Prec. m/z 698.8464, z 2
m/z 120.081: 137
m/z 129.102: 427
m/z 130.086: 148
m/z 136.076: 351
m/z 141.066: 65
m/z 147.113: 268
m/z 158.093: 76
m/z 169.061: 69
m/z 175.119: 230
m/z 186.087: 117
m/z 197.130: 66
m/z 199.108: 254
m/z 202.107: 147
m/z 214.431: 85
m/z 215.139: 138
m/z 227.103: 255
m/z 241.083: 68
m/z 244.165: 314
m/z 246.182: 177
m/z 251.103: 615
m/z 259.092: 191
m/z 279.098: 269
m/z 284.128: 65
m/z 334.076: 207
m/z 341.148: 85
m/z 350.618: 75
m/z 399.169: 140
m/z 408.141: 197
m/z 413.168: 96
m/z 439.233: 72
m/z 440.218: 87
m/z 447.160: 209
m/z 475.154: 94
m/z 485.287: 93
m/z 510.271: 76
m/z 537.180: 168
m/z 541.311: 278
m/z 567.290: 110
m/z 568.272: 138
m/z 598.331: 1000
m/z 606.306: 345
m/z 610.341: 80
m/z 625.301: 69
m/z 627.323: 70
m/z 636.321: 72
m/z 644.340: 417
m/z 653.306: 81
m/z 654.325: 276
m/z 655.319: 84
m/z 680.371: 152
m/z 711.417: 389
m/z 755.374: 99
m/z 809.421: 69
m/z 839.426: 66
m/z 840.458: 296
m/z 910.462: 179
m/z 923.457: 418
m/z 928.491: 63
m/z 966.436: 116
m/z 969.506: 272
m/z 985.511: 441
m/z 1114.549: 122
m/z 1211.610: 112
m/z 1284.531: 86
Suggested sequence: ANPEGGVQPWDVK, probability 99%
Modifications: none
Formula: C62H93N17O20
Calculated monoisotopic mass: 1395.6783 Da
Precursor mass error: -0.0 ppm
Order not shown by the fragments: A1-N2, G6-V7, P9-D11
Peak assignments:
* 129.10 = y1-H2O
* 130.09 = y1-NH3
* 147.11 = y1
* 158.09 = a2
* 169.06 = b2-NH3
* 186.09 = b2
* 246.18 = y2
* 341.15 = internal NPE
* 399.17 = internal PWD
* 568.27 = internal PEGGVQ
* 606.31 = y11 2+
* 625.30 = b7
* 644.34 = y5
* 654.33 = y12-H2O 2+
* 755.37 = y6-NH3
* 928.49 = y8
* 985.51 = y9
* 1114.55 = y10
* 1211.61 = y11

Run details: Digest: trypsin. Which instrument and fragmentation? Q Exactive HF and HCD.